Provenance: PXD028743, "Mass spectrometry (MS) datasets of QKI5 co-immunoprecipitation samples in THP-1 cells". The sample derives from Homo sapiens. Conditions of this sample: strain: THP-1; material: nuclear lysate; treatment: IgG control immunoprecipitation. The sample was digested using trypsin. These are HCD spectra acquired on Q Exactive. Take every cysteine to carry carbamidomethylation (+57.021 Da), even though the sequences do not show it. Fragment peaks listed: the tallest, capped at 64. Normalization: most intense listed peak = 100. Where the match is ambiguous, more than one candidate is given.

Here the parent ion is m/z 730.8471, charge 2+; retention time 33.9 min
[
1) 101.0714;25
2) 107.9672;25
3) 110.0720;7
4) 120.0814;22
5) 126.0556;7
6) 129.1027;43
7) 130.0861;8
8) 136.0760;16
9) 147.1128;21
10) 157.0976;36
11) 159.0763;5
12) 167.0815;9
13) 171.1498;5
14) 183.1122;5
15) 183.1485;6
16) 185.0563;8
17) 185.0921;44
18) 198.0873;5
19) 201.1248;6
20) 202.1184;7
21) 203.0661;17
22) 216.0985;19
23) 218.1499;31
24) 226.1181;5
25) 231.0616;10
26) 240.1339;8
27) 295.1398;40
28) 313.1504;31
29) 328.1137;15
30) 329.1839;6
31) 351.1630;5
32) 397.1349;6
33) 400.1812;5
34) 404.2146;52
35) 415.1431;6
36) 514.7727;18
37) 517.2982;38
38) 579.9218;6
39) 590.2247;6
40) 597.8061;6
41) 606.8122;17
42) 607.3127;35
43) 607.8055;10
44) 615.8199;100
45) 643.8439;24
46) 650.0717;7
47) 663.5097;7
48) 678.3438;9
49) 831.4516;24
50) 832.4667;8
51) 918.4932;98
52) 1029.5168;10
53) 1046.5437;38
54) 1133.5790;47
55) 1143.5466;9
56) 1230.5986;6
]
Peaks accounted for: y1 +K at 147.11 | y2 +A at 218.15 | y4 +GE at 404.21 | y5 +L at 517.30 | y8 +TNV at 831.45 | y9 +S at 918.49 | y10 +Q at 1046.54 | y11 +S at 1133.58 | y12 2+ +P at 615.82 | b2 +DD at 231.06 | b3 +P at 328.11 | b4 +S at 415.14 | y1-H2O at 129.10 | y1-NH3 at 130.09 | y2-NH3 at 201.12 | y3-H2O at 329.18 | y10-NH3 at 1029.52 | y10-H2O 2+ at 514.77 | y12-H2O 2+ at 606.81 | y12-NH3 2+ at 607.31 | b4-H2O at 397.13 | a2 at 203.07 | internal PS-CO at 157.10 | internal PS-H2O at 167.08 | internal PS at 185.09 | internal SQ-H2O at 198.09 | internal SQ at 216.10 | internal PSQ-H2O at 295.14 | internal PSQ at 313.15 | internal PSQS at 400.18 | Imm-Q at 101.07
What it could be:
1. DDPSQSTNVLGEAK (0.99)
Formula: C59H97N17O26 | Theoretical neutral mass: 1459.6791 Da | Precursor error: +0.4 ppm | Matched intensity: 79% | Cleavages seen: 9 of 13 | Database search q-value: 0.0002 | Taxon: Staphylococcus aureus | Measured neutral mass: 1459.680 Da | Residues the ladder does not order: T7-V9, G11-E12